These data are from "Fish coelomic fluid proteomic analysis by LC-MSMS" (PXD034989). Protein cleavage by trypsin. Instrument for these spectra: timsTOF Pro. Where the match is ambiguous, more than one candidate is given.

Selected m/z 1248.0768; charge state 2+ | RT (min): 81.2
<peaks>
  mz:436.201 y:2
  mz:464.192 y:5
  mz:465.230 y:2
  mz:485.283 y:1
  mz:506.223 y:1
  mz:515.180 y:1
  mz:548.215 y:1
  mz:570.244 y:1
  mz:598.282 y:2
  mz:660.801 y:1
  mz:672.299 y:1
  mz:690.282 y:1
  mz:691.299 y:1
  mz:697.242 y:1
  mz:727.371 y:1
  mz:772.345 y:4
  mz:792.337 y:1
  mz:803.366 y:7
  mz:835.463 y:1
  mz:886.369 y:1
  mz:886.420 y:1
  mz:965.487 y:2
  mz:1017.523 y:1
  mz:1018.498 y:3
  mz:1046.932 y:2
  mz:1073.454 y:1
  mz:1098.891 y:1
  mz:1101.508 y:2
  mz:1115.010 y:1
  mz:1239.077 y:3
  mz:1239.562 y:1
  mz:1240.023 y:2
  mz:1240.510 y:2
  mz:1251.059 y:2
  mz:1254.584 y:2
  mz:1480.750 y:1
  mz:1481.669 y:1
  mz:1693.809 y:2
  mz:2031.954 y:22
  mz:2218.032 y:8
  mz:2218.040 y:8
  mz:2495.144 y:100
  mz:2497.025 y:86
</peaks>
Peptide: NYWPELPDNINAAYESQLSDR - 60%; alternatively something else - 40%
Observed mass: 2494.139 Da
Fragment assignments: 436.20 (a3+), 464.19 (b3+), 690.28 (b5+), 803.37 (b6+), 1239.08 (precursor-H2O++), 1239.56 (precursor-NH3++), 1481.67 (b13-NH3+), 2031.95 (y18+), 2218.04 (y19+), 2495.14 (precursor+)